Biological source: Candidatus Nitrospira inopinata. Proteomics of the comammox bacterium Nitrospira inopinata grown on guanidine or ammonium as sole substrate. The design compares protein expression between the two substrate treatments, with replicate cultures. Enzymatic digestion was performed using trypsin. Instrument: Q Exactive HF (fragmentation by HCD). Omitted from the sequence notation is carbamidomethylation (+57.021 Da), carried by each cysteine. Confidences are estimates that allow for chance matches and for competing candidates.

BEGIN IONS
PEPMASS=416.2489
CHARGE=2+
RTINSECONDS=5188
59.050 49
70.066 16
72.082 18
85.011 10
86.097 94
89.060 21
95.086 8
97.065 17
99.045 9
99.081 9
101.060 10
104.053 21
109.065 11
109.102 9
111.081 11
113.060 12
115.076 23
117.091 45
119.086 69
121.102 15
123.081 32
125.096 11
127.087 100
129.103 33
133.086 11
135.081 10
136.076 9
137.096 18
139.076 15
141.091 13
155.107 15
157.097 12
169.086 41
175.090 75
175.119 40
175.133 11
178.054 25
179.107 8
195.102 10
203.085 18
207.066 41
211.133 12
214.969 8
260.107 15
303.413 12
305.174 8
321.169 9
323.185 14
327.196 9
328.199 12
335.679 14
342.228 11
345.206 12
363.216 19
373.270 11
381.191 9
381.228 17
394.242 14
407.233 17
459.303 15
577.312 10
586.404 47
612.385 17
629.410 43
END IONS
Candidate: no peptide assigned
Observed mass: 830.483 Da